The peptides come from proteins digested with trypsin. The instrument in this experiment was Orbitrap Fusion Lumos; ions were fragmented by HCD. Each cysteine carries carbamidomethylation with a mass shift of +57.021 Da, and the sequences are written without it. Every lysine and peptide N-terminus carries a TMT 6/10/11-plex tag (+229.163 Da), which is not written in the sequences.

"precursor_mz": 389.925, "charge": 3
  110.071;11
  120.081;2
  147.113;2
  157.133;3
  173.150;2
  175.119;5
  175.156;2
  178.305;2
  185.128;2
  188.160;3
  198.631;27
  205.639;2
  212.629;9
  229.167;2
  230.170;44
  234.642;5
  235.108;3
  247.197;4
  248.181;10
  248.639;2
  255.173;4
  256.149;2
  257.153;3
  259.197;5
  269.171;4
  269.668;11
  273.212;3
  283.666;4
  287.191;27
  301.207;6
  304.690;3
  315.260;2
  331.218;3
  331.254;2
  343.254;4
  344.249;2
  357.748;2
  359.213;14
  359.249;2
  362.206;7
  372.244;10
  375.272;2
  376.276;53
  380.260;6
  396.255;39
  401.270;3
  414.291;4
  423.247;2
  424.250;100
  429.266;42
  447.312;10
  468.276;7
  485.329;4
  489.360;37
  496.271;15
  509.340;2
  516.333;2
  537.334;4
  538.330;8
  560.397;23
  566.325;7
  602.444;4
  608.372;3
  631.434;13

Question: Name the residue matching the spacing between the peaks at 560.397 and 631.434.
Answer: With a residue mass of 71.037, alanine (A) matches the gap of 71.037.

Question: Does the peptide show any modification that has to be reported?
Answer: No modification to report.

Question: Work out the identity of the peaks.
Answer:
376.276,y1 +K
489.360,y2 +L
560.397,y3 +A
631.434,y4 +A
287.191,b1 +G
424.250,b2 +H
212.629,b2 2+
537.334,b3 +I
269.171,b3 2+
608.372,b4 +A
304.690,b4 2+
359.249,y1-NH3
259.197,a1
396.255,a2
509.340,a3
157.133,int. IA-CO
185.128,int. IA
110.071,imm. H
230.170,cleaved tag

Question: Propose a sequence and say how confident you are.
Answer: GHIAALK (firm, 99%)

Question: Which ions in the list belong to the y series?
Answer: y1, y2, y3 and y4.

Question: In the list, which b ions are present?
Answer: b1, b2, b3 and b4.